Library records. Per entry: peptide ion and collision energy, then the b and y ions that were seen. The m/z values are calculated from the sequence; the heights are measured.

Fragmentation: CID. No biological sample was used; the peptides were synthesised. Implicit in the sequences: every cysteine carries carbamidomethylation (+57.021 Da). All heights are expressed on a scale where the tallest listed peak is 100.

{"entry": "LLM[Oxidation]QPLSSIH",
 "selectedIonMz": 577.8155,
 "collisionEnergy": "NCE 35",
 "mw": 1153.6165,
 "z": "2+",
 "peakList": {"227.175": [6, "b2"],"269.161": [1, "y2"],"356.193": [9, "y3"],"374.211": [21, "b3"],"391.214": [6, "y7(2+)"],"443.225": [15, "y4"],"464.731": [100, "y8(2+)"],"502.269": [20, "b4"],"521.273": [20, "y9(2+)"],"556.309": [6, "y5"],"599.322": [2, "b5"],"653.362": [80, "y6"],"712.406": [7, "b6"],"781.420": [19, "y7"],"799.438": [4, "b7"],"928.456": [27, "y8"],"999.554": [3, "b9"]}}

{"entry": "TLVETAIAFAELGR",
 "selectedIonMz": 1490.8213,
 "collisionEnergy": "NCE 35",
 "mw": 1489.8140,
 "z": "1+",
 "peakList": {"544.298": [2, "b5"],"692.373": [11, "y6"],"728.419": [6, "b7"],"763.410": [10, "y7"],"799.456": [6, "b8"],"876.494": [8, "y8"],"946.524": [8, "b9"],"947.531": [17, "y9"],"1017.562": [9, "b10"],"1048.579": [100, "y10"],"1177.621": [6, "y11"],"1259.688": [4, "b12"],"1276.690": [13, "y12"],"1316.710": [2, "b13"],"1389.774": [4, "y13"]}}

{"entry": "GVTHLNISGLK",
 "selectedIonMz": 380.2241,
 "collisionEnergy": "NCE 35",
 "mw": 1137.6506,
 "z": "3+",
 "peakList": {"130.602": [1, "y2(2+)"],"147.113": [1, "y1"],"157.097": [9, "b2"],"202.629": [3, "y4(2+)"],"259.171": [2, "y5(2+)"],"311.669": [1, "b6(2+)"],"317.218": [7, "y3"],"368.211": [15, "b7(2+)"],"404.250": [16, "y4"],"411.727": [3, "b8(2+)"],"441.264": [2, "y8(2+)"],"491.788": [100, "y9(2+)"],"517.334": [4, "y5"],"622.331": [2, "b6"]}}

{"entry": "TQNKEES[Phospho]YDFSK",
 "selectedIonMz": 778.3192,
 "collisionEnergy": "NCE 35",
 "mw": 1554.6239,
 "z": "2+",
 "peakList": {"230.114": [23, "b2"],"234.145": [15, "y2"],"344.156": [12, "b3"],"381.213": [100, "y3"],"413.655": [2, "y6(2+)"],"449.171": [8, "b7(2+)"],"472.251": [25, "b4"],"478.176": [14, "y7(2+)"],"496.240": [44, "y4"],"530.703": [2, "b8(2+)"],"542.697": [17, "y8(2+)"],"588.216": [19, "b9(2+)"],"601.294": [39, "b5"],"659.304": [62, "y5"],"661.750": [6, "b10(2+)"],"663.766": [73, "y10(2+)"],"705.266": [12, "b11(2+)"],"727.795": [8, "y11(2+)"],"826.302": [43, "y6"],"897.335": [2, "b7"],"955.344": [7, "y7"],"1060.398": [16, "b8"],"1084.387": [11, "y8"],"1175.425": [46, "b9"],"1212.482": [21, "y9"],"1322.494": [19, "b10"],"1326.525": [27, "y10"],"1409.526": [12, "b11"]}}

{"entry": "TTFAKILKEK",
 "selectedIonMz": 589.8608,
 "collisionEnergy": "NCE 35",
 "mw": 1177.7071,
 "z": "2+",
 "peakList": {"203.103": [7, "b2"],"275.155": [1, "b5(2+)"],"276.155": [17, "y2"],"315.713": [1, "y5(2+)"],"331.697": [25, "b6(2+)"],"350.171": [9, "b3"],"379.760": [2, "y6(2+)"],"388.239": [1, "b7(2+)"],"404.250": [17, "y3"],"415.279": [4, "y7(2+)"],"421.208": [12, "b4"],"452.287": [3, "b8(2+)"],"488.813": [100, "y8(2+)"],"516.808": [16, "b9(2+)"],"517.334": [32, "y4"],"539.337": [26, "y9(2+)"],"549.303": [23, "b5"],"630.419": [39, "y5"],"662.387": [27, "b6"],"758.513": [35, "y6"],"775.471": [31, "b7"],"829.551": [32, "y7"],"903.566": [16, "b8"],"976.619": [33, "y8"],"1032.609": [26, "b9"]}}

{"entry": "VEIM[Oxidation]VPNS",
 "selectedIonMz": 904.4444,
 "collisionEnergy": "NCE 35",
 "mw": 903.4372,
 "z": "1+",
 "peakList": {"317.146": [6, "y3"],"342.202": [3, "b3"],"416.214": [5, "y4"],"489.238": [18, "b4"],"563.249": [4, "y5"],"588.306": [100, "b5"],"676.333": [8, "y6"],"685.359": [2, "b6"],"799.402": [6, "b7"]}}